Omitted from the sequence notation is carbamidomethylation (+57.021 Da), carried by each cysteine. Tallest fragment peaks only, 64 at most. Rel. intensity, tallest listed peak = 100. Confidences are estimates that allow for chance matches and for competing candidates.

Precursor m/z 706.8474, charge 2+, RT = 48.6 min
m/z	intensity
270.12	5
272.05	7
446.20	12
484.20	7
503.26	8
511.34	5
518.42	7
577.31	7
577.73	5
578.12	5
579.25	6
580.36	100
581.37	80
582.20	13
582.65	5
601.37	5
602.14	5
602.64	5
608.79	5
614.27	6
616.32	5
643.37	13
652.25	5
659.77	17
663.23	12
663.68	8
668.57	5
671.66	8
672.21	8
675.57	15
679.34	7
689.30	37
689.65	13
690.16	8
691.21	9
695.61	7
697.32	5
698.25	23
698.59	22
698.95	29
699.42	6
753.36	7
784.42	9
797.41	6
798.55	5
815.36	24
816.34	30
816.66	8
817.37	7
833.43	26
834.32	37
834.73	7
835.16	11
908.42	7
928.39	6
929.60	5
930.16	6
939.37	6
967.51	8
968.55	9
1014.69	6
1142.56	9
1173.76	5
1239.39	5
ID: SGGMIGSATAPPNPR, 90%
Modifications: none | Formula: C58H97N19O20S | Calculated monoisotopic mass: 1411.6878 Da | Error: -5.3 ppm | Cleavages seen: 5 of 14 | Protein's organism: Prymnesium parvum | Measured neutral mass: 1411.680 Da
Marked peaks:
y2 272.05
y5 580.36
y10 967.51
y14++ 663.23
b5 446.20
b6 503.26
b10 833.43
b8-H2O 643.37
b10-H2O 815.36

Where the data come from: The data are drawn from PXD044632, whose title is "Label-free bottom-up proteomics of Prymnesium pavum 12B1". In terms of species, the sample is from Prymnesium parvum. Conditions of this sample: strain: 12B1; material: lyophilized cell pellet; extract: tryptic peptides (urea/SDS lysate). Proteins were cut into peptides with trypsin. The mass spectrometer used was Orbitrap Fusion, with CID as the fragmentation method. Expect fragment mass errors of up to 0.5 m/z.